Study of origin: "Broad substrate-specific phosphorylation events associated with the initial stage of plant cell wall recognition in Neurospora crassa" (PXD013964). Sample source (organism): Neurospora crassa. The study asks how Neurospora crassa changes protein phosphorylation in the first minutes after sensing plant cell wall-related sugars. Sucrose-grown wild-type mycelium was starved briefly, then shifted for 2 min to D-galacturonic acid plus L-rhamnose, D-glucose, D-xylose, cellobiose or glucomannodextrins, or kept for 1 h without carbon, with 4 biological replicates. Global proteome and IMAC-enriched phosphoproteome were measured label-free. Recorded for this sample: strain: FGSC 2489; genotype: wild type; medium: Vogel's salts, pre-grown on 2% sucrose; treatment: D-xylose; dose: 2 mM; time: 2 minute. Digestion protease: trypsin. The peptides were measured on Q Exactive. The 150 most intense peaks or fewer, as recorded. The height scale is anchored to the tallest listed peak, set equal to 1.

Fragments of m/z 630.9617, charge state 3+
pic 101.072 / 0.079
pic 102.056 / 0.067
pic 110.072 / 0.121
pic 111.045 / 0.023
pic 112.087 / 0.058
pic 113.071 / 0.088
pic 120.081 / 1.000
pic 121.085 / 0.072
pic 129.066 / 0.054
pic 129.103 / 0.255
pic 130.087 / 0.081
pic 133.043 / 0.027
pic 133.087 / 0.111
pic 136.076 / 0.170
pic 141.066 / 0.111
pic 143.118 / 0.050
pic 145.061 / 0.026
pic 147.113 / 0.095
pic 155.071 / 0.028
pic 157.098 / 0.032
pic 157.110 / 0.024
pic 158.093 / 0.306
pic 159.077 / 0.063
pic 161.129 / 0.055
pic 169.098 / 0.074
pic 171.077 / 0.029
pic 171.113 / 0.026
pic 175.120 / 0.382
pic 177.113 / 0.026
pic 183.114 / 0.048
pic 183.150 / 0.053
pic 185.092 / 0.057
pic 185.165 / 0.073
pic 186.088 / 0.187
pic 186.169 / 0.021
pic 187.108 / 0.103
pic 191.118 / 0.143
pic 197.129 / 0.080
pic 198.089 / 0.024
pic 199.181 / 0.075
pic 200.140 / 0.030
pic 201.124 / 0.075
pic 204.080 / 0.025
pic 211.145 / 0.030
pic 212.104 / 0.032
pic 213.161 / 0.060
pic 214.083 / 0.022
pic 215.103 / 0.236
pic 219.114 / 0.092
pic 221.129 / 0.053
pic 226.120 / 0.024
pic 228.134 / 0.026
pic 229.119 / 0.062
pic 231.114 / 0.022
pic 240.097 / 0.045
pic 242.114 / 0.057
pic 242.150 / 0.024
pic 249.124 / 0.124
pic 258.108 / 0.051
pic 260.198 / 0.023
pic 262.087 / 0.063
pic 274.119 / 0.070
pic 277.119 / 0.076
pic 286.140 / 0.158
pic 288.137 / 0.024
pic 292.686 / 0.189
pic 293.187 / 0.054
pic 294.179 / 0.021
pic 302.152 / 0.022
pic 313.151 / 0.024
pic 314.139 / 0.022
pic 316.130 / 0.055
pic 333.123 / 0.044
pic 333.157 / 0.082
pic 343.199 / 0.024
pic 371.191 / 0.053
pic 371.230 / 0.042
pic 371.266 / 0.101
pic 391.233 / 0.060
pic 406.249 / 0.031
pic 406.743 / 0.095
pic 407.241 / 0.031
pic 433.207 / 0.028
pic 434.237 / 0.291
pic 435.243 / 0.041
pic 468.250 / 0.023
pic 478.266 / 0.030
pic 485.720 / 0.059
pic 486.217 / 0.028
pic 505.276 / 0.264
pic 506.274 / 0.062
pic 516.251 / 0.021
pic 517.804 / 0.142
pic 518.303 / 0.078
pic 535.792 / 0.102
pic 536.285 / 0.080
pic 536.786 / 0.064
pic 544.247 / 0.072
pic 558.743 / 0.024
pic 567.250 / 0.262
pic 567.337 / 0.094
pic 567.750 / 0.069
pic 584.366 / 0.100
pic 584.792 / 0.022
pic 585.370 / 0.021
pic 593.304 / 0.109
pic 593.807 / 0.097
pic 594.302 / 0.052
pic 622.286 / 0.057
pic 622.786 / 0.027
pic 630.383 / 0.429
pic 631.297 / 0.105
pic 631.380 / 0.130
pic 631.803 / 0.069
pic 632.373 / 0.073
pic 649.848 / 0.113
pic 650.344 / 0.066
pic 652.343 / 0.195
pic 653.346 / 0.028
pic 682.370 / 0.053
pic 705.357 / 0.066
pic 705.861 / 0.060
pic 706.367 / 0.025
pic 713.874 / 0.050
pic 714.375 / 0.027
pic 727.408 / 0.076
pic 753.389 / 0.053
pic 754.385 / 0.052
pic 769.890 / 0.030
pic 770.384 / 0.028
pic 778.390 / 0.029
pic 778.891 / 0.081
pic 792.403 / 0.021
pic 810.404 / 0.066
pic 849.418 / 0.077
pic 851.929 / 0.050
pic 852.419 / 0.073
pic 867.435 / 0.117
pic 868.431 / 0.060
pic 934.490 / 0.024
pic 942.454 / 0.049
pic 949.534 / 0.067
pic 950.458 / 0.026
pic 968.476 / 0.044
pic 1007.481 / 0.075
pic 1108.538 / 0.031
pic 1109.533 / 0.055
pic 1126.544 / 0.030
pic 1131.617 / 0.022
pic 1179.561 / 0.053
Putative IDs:
1. VDAFTC(+57.02)ATGTGGTFAGTTR (99%)
Mods: carbamidomethylation on C6; Elemental formula: C79H123N23O29S; Theoretical neutral mass: 1889.8578 Da; Mass error: +2.9 ppm; Explained intensity: 33%; Bond coverage: 12 of 18; Protein: Cysteine synthase 1 (cys-17, Q7RYW6); Species: Neurospora crassa; Stretches of unproven order: V1-D2, T5-A7, T8-G9, G16-T18
Annotation: R-NH3 immonium at 112.087 | F immonium at 120.081 | F immonium 13C at 121.085 | C(cam) immonium at 133.043 | y1-H2O at 157.110 | y1-NH3 at 158.093 | y1 at 175.120 | a2 at 187.108 | b2 at 215.103 | b3 at 286.140 | int. TC(+57.02)A at 333.123 | b4 at 433.207 | y4 at 434.237 | y4 13C at 435.243 | y5 at 505.276 | b5-H2O at 516.251 | y6 at 652.343 | y6 13C at 653.346 | y7 at 753.389 | y8-H2O at 792.403 | y8 at 810.404 | y9-H2O at 849.418 | y9 at 867.435 | y9 13C at 868.431 | y10-H2O at 950.458 | y10 at 968.476 | y11-H2O at 1007.481 | y12-H2O at 1108.538 | y12-NH3 at 1109.533 | y12 at 1126.544 | y13-H2O at 1179.561